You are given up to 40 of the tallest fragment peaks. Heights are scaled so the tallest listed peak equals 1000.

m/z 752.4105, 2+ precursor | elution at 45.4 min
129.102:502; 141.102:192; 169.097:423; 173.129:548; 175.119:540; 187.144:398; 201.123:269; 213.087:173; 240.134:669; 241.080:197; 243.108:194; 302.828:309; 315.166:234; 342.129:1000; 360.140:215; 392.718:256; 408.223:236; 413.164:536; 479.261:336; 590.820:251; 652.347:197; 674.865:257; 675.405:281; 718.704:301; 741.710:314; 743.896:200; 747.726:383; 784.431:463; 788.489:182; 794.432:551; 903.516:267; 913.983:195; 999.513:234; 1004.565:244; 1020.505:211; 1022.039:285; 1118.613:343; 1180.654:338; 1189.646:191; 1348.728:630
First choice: SLNANTDITSLARK
Certainty: 0.99
Other possibilities: none
Mods: none
Monoisotopic mass: 1502.8053 Da
Precursor mass error: +0.8 ppm
Explained intensity: 26%
Bond coverage: 7 of 13
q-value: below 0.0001
Organism: Mus musculus
Precursor neutral mass: 1502.806 Da
Peak annotations: 675.405 [y6], 788.489 [y7], 903.516 [y8], 1004.565 [y9], 1118.613 [y10], 1189.646 [y11], 652.347 [y12++], 201.123 [b2], 315.166 [b3], 129.102 [y1-H2O], 173.129 [a2], 743.896 [p-NH3++]

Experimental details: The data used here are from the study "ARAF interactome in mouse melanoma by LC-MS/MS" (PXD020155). Organism: Mus musculus. Conditions of this sample: strain: NRAS-mutated mouse melanoma cells; material: cultured melanoma cells; medium: HAM F-12 with 10% fetal bovine serum; extract: anti-ARAF immunoprecipitation, on-bead tryptic digest. Protease used: trypsin. Run on Q Exactive HF-X, fragmented with HCD.